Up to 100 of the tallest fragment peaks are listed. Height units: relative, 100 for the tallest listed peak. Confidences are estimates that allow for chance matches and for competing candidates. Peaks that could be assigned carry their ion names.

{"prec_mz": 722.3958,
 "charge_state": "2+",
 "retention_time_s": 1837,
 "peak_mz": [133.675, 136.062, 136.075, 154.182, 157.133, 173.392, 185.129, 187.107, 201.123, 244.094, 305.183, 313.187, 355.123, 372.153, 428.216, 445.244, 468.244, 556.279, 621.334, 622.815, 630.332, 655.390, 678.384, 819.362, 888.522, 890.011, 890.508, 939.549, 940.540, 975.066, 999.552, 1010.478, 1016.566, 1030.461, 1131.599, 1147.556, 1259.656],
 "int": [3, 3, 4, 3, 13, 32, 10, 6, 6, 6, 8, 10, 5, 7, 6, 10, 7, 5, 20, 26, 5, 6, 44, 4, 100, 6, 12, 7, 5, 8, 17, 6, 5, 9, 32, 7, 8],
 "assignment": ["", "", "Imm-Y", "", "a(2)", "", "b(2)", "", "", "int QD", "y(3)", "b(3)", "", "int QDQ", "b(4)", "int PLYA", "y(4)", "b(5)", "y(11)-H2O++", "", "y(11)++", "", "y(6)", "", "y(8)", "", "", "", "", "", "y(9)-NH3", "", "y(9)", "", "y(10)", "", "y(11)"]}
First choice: ALQDQPLPLYASK - secure
Theoretical neutral mass: 1442.7769 Da
Share of listed intensity explained: 67%
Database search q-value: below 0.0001
Source protein: dTDP-glucose 4,6-dehydratase (rffG1, A0A0D8FY04)
Position in protein: 199-211
Organism: Ferrimicrobium acidiphilum
Measured neutral mass: 1442.777 Da
Order taken from the database: A1-L2, P6-L7, P8-L9, A11-K13

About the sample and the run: The specimen is from Ferrimicrobium acidiphilum DSM 19497. The sample: run type: fraction series; strain: DSM 19497; material: cells; fraction: basic reverse phase fraction 09. Digestion enzyme: trypsin. Data were collected with HCD fragmentation on Orbitrap Fusion.